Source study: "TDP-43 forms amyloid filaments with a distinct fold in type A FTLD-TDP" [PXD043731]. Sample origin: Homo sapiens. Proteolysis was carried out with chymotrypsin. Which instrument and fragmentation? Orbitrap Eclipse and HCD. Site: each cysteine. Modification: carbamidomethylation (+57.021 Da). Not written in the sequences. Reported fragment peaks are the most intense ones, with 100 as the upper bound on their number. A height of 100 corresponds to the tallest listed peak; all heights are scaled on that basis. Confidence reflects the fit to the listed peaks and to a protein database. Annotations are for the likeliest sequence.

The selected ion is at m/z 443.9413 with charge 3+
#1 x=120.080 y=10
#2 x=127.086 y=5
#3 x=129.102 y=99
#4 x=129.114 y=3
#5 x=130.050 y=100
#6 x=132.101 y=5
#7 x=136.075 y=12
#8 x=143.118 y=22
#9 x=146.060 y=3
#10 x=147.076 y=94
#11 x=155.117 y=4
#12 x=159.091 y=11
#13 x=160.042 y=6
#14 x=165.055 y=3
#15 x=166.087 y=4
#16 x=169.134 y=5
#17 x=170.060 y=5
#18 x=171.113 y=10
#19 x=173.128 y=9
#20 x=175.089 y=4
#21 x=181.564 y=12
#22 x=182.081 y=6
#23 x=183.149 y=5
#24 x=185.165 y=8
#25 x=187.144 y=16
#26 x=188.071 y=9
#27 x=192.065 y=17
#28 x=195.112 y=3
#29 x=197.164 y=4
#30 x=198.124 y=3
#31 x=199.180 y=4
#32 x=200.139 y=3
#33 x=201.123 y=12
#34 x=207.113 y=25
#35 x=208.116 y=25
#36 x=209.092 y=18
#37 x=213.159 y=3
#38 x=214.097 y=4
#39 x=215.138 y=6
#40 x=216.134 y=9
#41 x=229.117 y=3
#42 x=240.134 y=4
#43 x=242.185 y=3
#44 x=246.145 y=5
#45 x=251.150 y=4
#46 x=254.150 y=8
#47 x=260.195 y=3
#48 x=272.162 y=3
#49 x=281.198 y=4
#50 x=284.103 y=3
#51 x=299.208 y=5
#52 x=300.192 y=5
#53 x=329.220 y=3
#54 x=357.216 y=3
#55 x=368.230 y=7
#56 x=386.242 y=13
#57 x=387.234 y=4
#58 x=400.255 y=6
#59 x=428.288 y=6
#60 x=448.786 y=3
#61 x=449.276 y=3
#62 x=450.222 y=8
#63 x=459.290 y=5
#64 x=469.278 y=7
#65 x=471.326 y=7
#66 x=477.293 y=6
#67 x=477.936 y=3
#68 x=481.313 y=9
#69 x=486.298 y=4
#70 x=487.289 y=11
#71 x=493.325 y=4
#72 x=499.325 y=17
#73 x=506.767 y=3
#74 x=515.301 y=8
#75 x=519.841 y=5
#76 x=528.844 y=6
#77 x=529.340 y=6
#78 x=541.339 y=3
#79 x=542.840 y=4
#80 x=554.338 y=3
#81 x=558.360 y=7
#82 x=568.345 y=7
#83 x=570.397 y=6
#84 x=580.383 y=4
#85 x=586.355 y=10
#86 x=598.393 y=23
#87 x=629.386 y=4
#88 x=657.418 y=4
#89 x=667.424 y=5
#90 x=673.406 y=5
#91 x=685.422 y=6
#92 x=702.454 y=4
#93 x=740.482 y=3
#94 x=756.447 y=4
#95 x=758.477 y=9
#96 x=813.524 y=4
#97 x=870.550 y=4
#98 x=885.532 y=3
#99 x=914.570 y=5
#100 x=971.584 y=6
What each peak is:
130.050	y1-NH3
143.118	a2
147.076	y1
171.113	b2
229.117	y2-NH3
246.145	y2
254.150	internal-GTL-H2O
272.162	internal-GTL
281.198	b3-H2O
299.208	b3
300.192	internal-SLV
329.220	internal-IKS
368.230	b4-H2O
386.242	b4
400.255	internal-KGTL
428.288	internal-KSLV
471.326	a5
477.293	b10-H2O²⁺
481.313	b5-H2O
486.298	b10²⁺
499.325	b5
542.840	b11²⁺
570.397	a6
580.383	b6-H2O
598.393	b6
685.422	b7
813.524	b8
870.550	b9
971.584	b10
Suggested sequence: GIKSLVSKGTLVQ
Estimated confidence: weak
Alternatives: GLKSLVSKGTLVQ (weak)
Leucine and isoleucine cannot be told apart here.
Observed mass: 1328.802 Da